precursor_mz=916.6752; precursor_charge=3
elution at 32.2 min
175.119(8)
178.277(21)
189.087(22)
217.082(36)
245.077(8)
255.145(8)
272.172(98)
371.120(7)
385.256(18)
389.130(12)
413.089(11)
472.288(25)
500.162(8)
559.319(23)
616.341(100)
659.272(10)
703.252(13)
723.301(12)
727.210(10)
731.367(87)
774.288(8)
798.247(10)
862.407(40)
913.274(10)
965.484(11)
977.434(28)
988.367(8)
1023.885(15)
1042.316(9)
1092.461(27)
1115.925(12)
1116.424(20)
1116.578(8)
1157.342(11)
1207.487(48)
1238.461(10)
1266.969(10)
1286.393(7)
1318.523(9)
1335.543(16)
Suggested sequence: SEGDEGQADEDEQQDDDMNGSSLPR with an aluminium ion in place of three protons (+23.958 Da); the site is not settled
Conf.: 90%
Protein match: DNA replication licensing factor MCM6 (MCM6, P53091)
Protein's organism: Saccharomyces cerevisiae
Fragment assignments: 175.119: y1 | 272.172: y2 | 385.256: y3 | 472.288: y4 | 559.319: y5 | 616.341: y6 | 1115.925: y20(2+) | 217.082: b2 | 389.130: b4 | 703.252: b7 | 774.288: b8 | 913.274: b9 | 1042.316: b10 | 1157.342: b11 | 1286.393: b12 | 255.145: y2-17 | 659.272: y12-17(2+) | 723.301: y13-17(2+) | 371.120: b4-18 | 500.162: b5-18 | 189.087: a2 | 245.077: internal-DE | 1116.424: y20(2+) 13C

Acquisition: Source organism: Saccharomyces cerevisiae. Sample details: run type: fraction series; material: purified MCM2-7 double hexamer-Sld3/Sld7 protein complex; treatment: BS3 crosslinking; dose: 5 mM BS3; extract: tryptic peptides, size exclusion enriched crosslinked peptides; fraction: SEC fraction 8. Protease for the digest: trypsin. The data come from Orbitrap Fusion Lumos.